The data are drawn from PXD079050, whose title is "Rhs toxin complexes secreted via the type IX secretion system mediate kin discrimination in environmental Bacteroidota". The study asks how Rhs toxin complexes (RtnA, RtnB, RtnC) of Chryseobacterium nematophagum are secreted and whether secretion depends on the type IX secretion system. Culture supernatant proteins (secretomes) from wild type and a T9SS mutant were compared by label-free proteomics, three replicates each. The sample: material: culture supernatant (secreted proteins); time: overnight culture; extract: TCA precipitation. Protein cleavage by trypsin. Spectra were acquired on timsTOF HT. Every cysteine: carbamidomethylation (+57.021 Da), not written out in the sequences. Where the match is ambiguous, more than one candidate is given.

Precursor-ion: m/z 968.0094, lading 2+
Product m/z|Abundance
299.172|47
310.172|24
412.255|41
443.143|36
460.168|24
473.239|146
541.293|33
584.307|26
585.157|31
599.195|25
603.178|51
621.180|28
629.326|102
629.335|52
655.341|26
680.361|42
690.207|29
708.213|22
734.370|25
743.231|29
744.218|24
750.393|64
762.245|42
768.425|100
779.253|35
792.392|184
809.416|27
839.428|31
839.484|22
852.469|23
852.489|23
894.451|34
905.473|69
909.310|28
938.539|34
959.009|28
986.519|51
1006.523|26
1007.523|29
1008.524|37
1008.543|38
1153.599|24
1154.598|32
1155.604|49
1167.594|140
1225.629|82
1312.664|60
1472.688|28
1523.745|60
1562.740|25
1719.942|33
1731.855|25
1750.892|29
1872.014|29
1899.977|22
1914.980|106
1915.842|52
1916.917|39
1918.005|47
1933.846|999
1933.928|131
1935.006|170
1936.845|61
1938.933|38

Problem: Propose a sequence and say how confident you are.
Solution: ALNIENLGSETIEQLYK
Confidence in the match: 99%
Also possible: none

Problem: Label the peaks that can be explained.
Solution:
mz,ion
310.172,y2
680.361,y5
1167.594,y10
584.307,y10(2+)
1523.745,y13
1750.892,y15
299.172,b3
412.255,b4
541.293,b5
655.341,b6
768.425,b7
1006.523,y8-17
894.451,b9-18
959.009,parent-18(2+)
1935.006,parent
1007.523,y8-17 isotope
1008.524,y8-17 2nd isotope

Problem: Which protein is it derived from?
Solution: DNA ligase (ligA, A0A3M7LBL1), residues 444 to 460.

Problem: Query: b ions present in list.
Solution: b3, b4, b5, b6 and b7.

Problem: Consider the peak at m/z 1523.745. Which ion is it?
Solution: m/z 1523.745 represents y13, namely the last 13 residues (ENLGSETIEQLYK), charge 1+.

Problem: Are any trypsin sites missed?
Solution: No missed sites.